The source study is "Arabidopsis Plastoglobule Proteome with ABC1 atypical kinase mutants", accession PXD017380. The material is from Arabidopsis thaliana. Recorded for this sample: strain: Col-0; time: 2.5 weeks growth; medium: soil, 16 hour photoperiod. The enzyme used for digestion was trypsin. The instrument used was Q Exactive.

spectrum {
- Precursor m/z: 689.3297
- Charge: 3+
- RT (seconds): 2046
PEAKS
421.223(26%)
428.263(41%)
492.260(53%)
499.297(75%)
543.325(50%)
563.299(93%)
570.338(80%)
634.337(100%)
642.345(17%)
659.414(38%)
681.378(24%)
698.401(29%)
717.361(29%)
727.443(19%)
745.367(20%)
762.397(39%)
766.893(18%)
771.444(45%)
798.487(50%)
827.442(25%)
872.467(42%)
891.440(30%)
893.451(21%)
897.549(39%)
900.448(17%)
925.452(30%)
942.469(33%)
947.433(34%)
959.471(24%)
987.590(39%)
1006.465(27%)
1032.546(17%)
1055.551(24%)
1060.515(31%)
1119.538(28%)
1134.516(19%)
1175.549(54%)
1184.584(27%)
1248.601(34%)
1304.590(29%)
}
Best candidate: DTSTEVK[+57.0215]ELDEQAAAVM[+15.9949]R (85%); something unlisted (15%)
Modifications: carbamidomethylation on K7 and oxidation on M17
Formula: C83H140N24O35S
Monoisotopic mass: 2064.9634 Da
Share of listed intensity explained: 68%
Backbone bonds with an ion: 12 of 17
Measured neutral mass: 2064.967 Da
Residues whose order the peaks leave open: D1-T2, S3-E5, V16-R18
Annotation: y6 = 634.337, y5 = 563.299, y6-CH4SO = 570.338, y5-CH4SO = 499.297, b10 = 1175.549, y4 = 492.260, y4-CH4SO = 428.263, y7 = 762.397, y11 = 1248.601, b8 = 947.433, y9-CH4SO = 942.469, b9 = 1060.515, y16++ = 925.452, y8 = 891.440, y7-CH4SO = 698.401, b11 = 1304.590, y12++ = 717.361, y10 = 1119.538, y9 = 1006.465, y3 = 421.223, y8-CH4SO = 827.442, y10-CH4SO = 1055.551, y16-CH4SO++ = 893.451, y7-NH3 = 745.367, y13++ = 766.893